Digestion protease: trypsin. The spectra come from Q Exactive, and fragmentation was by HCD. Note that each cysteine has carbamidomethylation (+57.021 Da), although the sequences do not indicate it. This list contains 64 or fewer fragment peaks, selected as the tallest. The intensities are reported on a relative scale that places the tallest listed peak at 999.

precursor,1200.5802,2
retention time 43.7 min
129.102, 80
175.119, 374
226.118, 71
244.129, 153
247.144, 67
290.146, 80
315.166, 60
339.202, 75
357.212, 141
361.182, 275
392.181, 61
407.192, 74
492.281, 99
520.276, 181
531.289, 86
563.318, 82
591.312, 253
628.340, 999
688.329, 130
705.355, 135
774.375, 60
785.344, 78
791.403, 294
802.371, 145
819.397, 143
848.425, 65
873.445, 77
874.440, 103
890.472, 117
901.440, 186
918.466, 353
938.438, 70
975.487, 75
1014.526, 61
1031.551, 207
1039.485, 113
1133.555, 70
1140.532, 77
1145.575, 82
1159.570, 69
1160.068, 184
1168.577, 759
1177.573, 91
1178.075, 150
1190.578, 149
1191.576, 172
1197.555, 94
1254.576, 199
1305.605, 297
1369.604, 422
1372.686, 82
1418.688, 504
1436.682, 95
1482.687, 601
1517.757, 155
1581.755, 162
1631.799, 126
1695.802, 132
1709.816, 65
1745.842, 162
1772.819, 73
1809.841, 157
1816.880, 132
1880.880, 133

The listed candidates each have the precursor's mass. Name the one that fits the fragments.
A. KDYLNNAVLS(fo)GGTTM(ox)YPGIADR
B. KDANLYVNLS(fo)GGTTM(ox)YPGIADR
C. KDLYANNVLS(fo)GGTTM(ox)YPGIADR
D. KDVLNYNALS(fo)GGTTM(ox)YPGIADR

Candidate C.

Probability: 0.90
Fragment ions: y6+ = 628.340, parent-CH4SO++ = 1168.577, y14+ = 1482.687, y14-CH4SO+ = 1418.688, y13+ = 1369.604, y1+ = 175.119, b8+ = 918.466, y13-CH4SO+ = 1305.605, y7+ = 791.403, y3+ = 361.182, b5+ = 591.312, b9+ = 1031.551, y12+ = 1254.576, b8-NH3+ = 901.440, b4+ = 520.276, parent-H2O++ = 1191.576, y15+ = 1581.755, y17-CH4SO+ = 1745.842, y17+ = 1809.841, y15-CH4SO+ = 1517.757, b2+ = 244.129, y12-CH4SO+ = 1190.578, b7-NH3+ = 802.371, b7+ = 819.397, b3+ = 357.212, b6+ = 705.355, y18+ = 1880.880, y18-CH4SO+ = 1816.880, y16+ = 1695.802, b6-NH3+ = 688.329, y16-CH4SO+ = 1631.799, a8+ = 890.472, y9+ = 1039.485, y8-CH4SO+ = 874.440, a4+ = 492.281, y11+ = 1197.555, y5+ = 531.289, a5+ = 563.318, y2+ = 290.146, y10+ = 1140.532, y9-CH4SO+ = 975.487, b3-H2O+ = 339.202, b16+ = 1772.819, b2-H2O+ = 226.118, y11-CH4SO+ = 1133.555, y8+ = 938.438, internal-DLY = 392.181, b9-NH3+ = 1014.526, y7-NH3+ = 774.375